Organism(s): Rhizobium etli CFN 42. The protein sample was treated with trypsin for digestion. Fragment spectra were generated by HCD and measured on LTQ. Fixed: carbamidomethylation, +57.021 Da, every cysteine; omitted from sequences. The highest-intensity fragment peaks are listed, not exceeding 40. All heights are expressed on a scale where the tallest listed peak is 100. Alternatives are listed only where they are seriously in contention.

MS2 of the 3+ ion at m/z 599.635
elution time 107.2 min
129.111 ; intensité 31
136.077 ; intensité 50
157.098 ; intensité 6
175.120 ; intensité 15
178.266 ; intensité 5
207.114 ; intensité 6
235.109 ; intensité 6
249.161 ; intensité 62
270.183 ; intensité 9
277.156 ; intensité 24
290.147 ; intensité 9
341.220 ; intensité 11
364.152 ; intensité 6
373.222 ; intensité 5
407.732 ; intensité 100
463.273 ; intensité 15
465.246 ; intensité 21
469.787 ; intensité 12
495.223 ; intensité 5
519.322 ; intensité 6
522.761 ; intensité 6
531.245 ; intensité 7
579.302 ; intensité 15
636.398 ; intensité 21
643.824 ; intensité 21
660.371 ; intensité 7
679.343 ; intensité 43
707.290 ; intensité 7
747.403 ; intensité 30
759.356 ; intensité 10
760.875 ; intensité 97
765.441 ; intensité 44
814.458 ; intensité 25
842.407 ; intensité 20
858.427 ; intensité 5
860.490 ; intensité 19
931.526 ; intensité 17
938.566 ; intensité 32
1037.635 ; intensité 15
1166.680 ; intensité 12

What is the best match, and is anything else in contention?
LYYAELDDPSEIGRR
ID confidence: very strong
Other contenders: -

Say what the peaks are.
y1 175.120; y7 814.458; y7(2+) 407.732; y8(2+) 465.246; y9(2+) 522.761; y10(2+) 579.302; y11(2+) 643.824; y12(2+) 679.343; y13(2+) 760.875; y14(2+) 842.407; b2 277.156; a2 249.161; int(YA-28) 207.114; int(YA) 235.109; int(YAE) 364.152; Y immonium 136.077

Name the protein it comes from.
Modulator of DNA gyrase protein (pmbA, Q2KBY4), residues 201 to 215.

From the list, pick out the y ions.
y1, y7, y8, y9, y10, y11, y12, y13 and y14.

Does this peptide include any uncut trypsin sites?
1 missed: after R14.